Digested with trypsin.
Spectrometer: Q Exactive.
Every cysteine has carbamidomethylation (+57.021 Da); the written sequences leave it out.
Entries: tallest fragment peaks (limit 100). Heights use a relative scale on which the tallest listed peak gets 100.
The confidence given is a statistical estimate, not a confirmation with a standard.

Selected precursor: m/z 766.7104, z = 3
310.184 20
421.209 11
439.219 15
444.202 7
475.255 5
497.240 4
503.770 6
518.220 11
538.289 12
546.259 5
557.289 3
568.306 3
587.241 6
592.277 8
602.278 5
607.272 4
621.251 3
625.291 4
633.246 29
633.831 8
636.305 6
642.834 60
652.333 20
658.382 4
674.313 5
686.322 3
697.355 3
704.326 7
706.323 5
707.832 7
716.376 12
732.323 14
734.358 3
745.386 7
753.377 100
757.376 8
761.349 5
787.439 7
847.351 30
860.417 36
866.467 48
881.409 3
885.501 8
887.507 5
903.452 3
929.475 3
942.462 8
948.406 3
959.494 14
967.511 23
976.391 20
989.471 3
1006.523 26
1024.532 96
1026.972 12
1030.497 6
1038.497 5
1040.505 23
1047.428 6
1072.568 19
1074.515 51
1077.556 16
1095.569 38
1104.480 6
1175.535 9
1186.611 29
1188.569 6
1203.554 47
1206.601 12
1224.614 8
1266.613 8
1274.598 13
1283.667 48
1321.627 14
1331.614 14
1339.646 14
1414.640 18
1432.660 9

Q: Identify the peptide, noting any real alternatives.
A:
  VKPEYQDVDEAGTITNVEYK: secure

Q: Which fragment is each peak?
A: 753.377 [y6] | 1024.532 [y9] | 1074.515 [b9] | 866.467 [y7] | 1203.554 [b10] | 1095.569 [y10] | 860.417 [b7] | 1006.523 [y9-H2O] | 967.511 [y8] | 652.333 [y5] | 1414.640 [b13-H2O] | 1077.556 [y10-H2O] | 439.219 [y3] | 732.323 [int PEYQDV] | 1339.646 [y12] | 959.494 [b8] | 1321.627 [y12-H2O] | 1331.614 [b12] | 1274.598 [b11] | 1206.601 [y11-H2O] | 1026.972 [y18-H2O++] | 538.289 [y4] | 421.209 [y3-H2O] | 1432.660 [b13] | 1224.614 [y11] | 942.462 [b8-NH3] | 707.832 [b13-H2O++] | 745.386 [b6] | 503.770 [y9-H2O++] | 475.255 [y8-H2O++] | 602.278 [b10++]

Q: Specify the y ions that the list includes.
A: y3, y4, y5, y6, y7, y8, y9, y10, y11 and y12.

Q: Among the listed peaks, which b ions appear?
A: b6, b7, b8, b9, b10, b11, b12 and b13.

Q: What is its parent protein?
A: Cell division topological specificity factor homolog, chloroplastic (MINE1, Q9C4Z7), residues 193 to 212; number of other genes with the same peptide: 1.